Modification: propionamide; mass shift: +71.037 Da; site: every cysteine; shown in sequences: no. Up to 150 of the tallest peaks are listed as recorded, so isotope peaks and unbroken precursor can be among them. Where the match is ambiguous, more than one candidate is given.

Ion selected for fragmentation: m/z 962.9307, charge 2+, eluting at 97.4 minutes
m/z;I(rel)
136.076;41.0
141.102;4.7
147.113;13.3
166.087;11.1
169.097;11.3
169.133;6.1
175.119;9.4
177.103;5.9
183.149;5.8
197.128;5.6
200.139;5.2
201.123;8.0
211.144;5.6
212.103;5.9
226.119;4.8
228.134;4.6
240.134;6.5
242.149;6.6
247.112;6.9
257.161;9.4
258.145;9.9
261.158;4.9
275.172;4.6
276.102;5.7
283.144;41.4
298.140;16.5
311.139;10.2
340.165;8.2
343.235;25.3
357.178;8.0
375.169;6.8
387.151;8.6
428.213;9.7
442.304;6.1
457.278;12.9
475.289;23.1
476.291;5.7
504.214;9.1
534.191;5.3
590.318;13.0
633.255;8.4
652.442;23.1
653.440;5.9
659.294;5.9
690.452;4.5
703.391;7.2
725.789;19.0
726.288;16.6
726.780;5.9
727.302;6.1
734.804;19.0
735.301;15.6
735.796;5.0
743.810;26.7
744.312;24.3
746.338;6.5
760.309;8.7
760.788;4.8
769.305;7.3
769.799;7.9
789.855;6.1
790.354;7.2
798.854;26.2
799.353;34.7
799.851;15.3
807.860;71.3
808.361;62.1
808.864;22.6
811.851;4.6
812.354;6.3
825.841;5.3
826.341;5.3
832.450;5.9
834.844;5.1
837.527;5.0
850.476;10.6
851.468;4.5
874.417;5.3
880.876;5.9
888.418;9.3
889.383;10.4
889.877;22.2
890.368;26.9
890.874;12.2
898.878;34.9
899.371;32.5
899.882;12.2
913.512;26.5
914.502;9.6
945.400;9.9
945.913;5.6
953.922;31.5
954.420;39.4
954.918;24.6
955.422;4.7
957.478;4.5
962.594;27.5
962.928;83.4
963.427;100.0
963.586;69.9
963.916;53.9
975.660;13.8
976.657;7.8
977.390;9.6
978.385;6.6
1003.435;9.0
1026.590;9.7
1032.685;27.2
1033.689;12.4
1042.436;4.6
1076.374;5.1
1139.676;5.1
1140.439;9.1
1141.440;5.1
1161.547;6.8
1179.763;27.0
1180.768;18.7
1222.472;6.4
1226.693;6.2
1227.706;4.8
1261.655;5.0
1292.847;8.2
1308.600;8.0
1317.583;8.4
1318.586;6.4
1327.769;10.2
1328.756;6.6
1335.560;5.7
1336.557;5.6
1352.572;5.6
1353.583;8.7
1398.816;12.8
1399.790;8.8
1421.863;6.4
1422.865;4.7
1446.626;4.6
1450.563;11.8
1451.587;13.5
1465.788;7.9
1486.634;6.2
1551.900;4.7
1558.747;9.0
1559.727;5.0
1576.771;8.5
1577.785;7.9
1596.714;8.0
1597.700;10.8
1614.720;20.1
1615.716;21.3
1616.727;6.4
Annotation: 136.08 = Y immonium, 147.11 = y1, 257.16 = y2-H2O, 258.15 = y2-NH3, 275.17 = y2, 283.14 = a2, 298.14 = int PAE, 311.14 = b2, 457.28 = y4-H2O, 475.29 = y4, 476.29 = y4+i, 590.32 = y5, 659.29 = y10²⁺, 703.39 = y6, 798.85 = y13-H2O²⁺, 799.35 = y13-NH3²⁺, 799.85 = y13-NH3²⁺+i, 807.86 = y13²⁺, 808.36 = y13²⁺+i, 808.86 = y13²⁺+2i, 832.45 = y7-H2O, 850.48 = y7, 880.88 = y14-NH3²⁺, 889.38 = y14²⁺, 953.92 = p-H2O²⁺, 954.42 = p-H2O²⁺+i, 954.92 = p-H2O²⁺+2i, 955.42 = p-H2O²⁺+3i, 962.93 = p²⁺, 963.43 = p²⁺+i, 1003.44 = y8, 1222.47 = b9, 1317.58 = y10, 1318.59 = y10+i, 1335.56 = b10, 1336.56 = b10+i, 1446.63 = y11, 1450.56 = b11, 1596.71 = y13-H2O, 1597.70 = y13-NH3, 1614.72 = y13, 1615.72 = y13+i, 1616.73 = y13+2i
Suggested sequence: FYPAEWQDFLDSLQK with a calcium ion in place of two protons (+37.947 Da) (unlocalised) - 0.90
Source protein: Nucleolar protein 16 (NOP16, Q9Y3C1); Protein positions: 158-172; Protein's organism: Homo sapiens

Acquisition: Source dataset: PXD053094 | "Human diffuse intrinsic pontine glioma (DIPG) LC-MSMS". Organism: Homo sapiens. Recorded for this sample: material: anti-Flag immunoprecipitate from whole-cell lysate; extract: Flag affinity pull-down, SDS-PAGE gel bands. Protein digestion was performed with trypsin. The spectra come from Q Exactive HF, and fragmentation was by HCD.